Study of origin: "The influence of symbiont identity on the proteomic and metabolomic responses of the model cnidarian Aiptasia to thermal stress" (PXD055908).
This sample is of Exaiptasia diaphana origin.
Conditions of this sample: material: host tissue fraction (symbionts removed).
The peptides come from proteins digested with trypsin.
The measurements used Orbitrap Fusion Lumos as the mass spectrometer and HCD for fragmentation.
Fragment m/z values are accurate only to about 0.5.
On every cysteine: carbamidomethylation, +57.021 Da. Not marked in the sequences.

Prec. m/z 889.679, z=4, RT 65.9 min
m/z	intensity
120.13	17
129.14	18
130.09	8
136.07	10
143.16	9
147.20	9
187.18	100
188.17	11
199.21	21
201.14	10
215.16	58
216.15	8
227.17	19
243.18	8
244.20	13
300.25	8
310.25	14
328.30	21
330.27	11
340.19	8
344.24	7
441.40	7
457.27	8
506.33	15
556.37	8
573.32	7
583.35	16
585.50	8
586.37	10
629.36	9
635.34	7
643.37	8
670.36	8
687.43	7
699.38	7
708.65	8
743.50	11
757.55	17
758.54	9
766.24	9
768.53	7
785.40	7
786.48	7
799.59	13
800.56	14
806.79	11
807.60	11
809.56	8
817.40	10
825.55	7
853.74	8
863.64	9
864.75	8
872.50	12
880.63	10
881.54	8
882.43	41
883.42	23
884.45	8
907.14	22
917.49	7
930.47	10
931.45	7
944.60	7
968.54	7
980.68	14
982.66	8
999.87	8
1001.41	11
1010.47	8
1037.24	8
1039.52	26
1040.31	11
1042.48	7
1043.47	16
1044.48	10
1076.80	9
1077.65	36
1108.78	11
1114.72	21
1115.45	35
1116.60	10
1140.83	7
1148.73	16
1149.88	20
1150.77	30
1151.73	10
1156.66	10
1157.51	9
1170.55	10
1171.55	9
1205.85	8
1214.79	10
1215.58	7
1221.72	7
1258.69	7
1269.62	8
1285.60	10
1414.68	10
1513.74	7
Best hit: TIIIDDVDDKEPELFSLVVEDCKPSDSGEYK, 0.99
Elemental formula: C155H243N35O58S; Calculated mass: 3554.6862 Da; Explained intensity: 44%; Backbone bonds with an ion: 19 of 30; Source protein: non-specific serine/threonine protein kinase (A0A913YCT5); Position in protein: 5732-5762; Species: Exaiptasia diaphana; Stretches of unproven order: T1-I2, D6-K10, P12-E13, S16-V18, S25-D26, S27-E29
Fragment annotation: 147.20 = y1 | 310.25 = y2 | 583.35 = y5 | 785.40 = y7 | 882.43 = y8 | 1010.47 = y9 | 1170.55 = y10 | 1285.60 = y11 | 1414.68 = y12 | 1513.74 = y13 | 757.55 = y13 2+ | 980.68 = y17 2+ | 1037.24 = y18 2+ | 1214.79 = y21 2+ | 1039.52 = y27 3+ | 1114.72 = y29 3+ | 215.16 = b2 | 328.30 = b3 | 441.40 = b4 | 556.37 = b5 | 629.36 = b11 2+ | 872.50 = b15 2+ | 129.14 = y1-H2O | 187.18 = a2 | 300.25 = a3 | 643.37 = y11 2+ or a6 | 863.64 = y15 2+ or b15-H2O 2+ | 907.14 = y16 2+ or b16-H2O 2+ | 120.13 = Imm-F | 136.07 = Imm-Y | 883.42 = y8 isotope | 1171.55 = y10 isotope